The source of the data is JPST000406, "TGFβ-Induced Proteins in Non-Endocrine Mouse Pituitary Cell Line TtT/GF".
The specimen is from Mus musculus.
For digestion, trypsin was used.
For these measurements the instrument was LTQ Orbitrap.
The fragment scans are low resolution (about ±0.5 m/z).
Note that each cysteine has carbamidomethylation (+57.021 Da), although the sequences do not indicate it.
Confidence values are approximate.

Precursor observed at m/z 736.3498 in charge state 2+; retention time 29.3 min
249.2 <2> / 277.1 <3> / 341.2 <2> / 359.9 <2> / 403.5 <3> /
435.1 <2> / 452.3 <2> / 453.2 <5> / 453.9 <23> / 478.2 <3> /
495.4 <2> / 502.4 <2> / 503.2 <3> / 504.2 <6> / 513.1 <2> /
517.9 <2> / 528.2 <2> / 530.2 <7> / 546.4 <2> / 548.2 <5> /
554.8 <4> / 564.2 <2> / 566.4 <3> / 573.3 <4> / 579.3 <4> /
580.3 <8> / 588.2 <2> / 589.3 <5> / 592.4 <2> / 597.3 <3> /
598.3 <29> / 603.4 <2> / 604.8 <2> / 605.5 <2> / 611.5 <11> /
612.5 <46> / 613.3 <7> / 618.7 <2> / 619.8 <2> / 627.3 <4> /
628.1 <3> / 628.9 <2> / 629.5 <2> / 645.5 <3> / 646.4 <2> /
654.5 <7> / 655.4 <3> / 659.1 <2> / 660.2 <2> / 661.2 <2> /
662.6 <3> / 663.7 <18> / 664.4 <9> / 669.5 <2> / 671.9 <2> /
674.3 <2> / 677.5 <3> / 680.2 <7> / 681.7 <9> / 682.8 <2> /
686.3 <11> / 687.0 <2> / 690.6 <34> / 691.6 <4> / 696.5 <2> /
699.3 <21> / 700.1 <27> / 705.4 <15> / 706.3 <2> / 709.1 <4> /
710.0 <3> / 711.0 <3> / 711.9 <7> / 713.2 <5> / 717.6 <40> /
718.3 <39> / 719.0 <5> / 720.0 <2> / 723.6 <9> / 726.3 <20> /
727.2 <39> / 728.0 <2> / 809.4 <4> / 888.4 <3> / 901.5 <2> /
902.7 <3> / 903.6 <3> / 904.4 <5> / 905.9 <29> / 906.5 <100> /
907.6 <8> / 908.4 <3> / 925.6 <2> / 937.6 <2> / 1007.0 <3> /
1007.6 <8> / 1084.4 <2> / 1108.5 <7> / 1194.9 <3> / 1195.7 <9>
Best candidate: YLSTTPETTHCR[Label:13C(6)]
Assignment confidence: confident, 99%
Precursor error: -1.2 ppm | Intensity explained: 30% | Bond coverage: 8 of 11 | Protein's organism: Mus musculus | Residues whose order the peaks leave open: Y1-L2, E7-T8, C11-R12
Fragment ions:
* 341.2 = y2
* 453.9 = y7++
* 478.2 = y3
* 554.8 = y9++
* 566.4 = b5
* 579.3 = y4
* 598.3 = y10++
* 727.2 = prec-H2O++
* 809.4 = y6
* 906.5 = y7
* 907.6 = y7 13C
* 1007.6 = y8
* 1195.7 = y10